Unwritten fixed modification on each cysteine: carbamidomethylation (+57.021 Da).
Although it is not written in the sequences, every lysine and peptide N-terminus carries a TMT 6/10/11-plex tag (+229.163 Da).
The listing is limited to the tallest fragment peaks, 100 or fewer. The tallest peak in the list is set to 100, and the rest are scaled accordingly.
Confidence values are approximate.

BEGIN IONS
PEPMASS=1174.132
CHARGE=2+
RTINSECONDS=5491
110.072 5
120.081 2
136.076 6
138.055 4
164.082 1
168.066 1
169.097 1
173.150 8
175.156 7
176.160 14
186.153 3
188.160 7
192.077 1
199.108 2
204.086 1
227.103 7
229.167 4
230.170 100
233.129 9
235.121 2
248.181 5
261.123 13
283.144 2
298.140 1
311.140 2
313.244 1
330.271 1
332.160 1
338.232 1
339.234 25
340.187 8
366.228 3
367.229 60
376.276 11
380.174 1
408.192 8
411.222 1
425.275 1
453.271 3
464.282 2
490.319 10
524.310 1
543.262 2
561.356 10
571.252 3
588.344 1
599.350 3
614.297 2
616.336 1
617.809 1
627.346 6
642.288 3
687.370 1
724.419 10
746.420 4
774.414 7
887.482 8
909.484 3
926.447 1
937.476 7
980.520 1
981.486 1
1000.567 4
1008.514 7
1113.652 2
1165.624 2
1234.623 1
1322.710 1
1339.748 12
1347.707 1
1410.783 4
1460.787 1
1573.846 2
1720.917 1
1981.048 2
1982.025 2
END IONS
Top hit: HPYFYAPELLYYANK
Estimated probability: 99%
Runners-up: none
PTMs: only the fixed ones
Molecular formula: C110[13C]8H165N21[15N]2O27
Intensity explained: 82%
Protein match: Albumin (ALB, P02769)
Location: 169-183
Species: Bos taurus
Precursor neutral mass: 2346.249 Da
Residues the ladder does not order: P7-E8
Ions assigned:
m/z 110.072: immonium H
m/z 120.081: immonium F
m/z 136.076: immonium Y
m/z 169.097: AP internal
m/z 199.108: PE-CO internal
m/z 227.103: PE internal
m/z 230.170: cleaved tag
m/z 233.129: PY-CO internal
m/z 261.123: PY internal
m/z 283.144: YF-CO internal
m/z 298.140: APE internal
m/z 311.140: YF internal
m/z 332.160: YAP internal
m/z 339.234: a1
m/z 340.187: PEL internal
m/z 367.229: b1
m/z 376.276: y1
m/z 408.192: PYF internal
m/z 411.222: APEL internal
m/z 453.271: PELL internal
m/z 464.282: b2
m/z 490.319: y2
m/z 561.356: y3
m/z 571.252: PYFY internal
m/z 599.350: a3
m/z 616.336: PELLY internal
m/z 617.809: b8++
m/z 627.346: b3
m/z 724.419: y4
m/z 746.420: a4
m/z 774.414: b4
m/z 887.482: y5
m/z 909.484: a5
m/z 937.476: b5
m/z 980.520: a6
m/z 1000.567: y6
m/z 1008.514: b6
m/z 1113.652: y7
m/z 1165.624: prec-NH3++
m/z 1322.710: y9-NH3
m/z 1339.748: y9
m/z 1410.783: y10
m/z 1460.787: b10
m/z 1573.846: y11
m/z 1720.917: y12
m/z 1981.048: y14

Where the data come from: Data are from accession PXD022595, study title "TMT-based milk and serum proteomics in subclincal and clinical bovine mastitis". The sample was prepared from Bos taurus. The sample: material: serum. The proteins were cleaved with trypsin. What were the spectra measured on? Q Exactive.